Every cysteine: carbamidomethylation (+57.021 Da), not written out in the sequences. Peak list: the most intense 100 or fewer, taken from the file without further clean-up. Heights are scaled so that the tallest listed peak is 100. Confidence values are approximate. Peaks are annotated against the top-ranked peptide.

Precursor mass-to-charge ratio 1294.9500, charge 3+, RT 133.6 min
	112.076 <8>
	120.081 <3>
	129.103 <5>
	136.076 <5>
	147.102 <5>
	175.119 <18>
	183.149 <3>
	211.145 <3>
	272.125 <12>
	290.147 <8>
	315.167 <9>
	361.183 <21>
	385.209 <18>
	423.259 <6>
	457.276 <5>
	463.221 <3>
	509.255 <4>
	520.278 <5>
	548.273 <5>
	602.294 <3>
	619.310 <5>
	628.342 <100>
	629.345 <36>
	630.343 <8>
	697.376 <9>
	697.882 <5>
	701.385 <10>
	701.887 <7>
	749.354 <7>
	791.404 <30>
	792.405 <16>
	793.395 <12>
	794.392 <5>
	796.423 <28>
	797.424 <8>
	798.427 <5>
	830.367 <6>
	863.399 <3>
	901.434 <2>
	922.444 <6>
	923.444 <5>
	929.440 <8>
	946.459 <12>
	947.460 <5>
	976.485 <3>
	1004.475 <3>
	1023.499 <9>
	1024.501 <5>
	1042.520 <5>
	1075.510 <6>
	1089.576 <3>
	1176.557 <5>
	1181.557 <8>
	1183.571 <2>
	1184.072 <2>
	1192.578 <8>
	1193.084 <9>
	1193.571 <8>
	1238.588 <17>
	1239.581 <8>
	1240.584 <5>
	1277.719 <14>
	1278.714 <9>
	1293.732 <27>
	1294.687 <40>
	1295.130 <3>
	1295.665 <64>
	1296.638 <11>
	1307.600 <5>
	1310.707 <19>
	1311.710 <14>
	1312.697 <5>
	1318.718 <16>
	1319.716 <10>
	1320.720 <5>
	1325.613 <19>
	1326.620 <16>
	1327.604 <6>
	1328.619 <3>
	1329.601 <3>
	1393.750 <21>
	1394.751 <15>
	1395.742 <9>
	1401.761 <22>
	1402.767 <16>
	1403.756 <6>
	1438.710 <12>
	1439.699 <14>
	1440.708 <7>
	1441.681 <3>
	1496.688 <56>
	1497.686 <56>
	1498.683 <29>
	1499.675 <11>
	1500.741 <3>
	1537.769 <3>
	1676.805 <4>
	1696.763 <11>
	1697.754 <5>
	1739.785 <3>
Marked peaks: 136.076 imm Y; 175.119 y1+; 290.147 y2+; 315.167 int NSI; 361.183 y3+; 463.221 int DLYA; 520.278 int KDLY; 628.342 y6+; 629.345 y6+ 13C; 630.343 y6+ 13C2; 791.404 y7+; 792.405 y7+ 13C; 922.444 y8+; 923.444 y8+ 13C; 1023.499 y9+; 1024.501 y9+ 13C; 1181.557 y11+; 1238.588 y12+; 1239.581 y12+ 13C; 1240.584 y12+ 13C2; 1307.600 y13-H2O+; 1325.613 y13+; 1326.620 y13+ 13C; 1696.763 b30-NH3++
Proposed sequence: YNSIMKCDIDIRKDLYANNVMSGGTTMYPGIADR
P(correct): 90%
Precursor mass error: +1.9 ppm
Cleavages seen: 10 of 33
Protein match: Actin, alpha skeletal muscle (ACTA1, P68133)
Residues: 281-314
Species: Homo sapiens
Precursor neutral mass: 3881.828 Da

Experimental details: Organism of origin: Homo sapiens. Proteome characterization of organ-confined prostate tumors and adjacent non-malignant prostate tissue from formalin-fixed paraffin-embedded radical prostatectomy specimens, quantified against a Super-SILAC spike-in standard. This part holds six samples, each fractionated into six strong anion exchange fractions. The sample: material: prostate tissue, FFPE radical prostatectomy; method: Super-SILAC spike-in standard, Q Exactive; extract: whole cell protein extract, FASP digest, SAX fractionation. The data were collected using HCD fragmentation.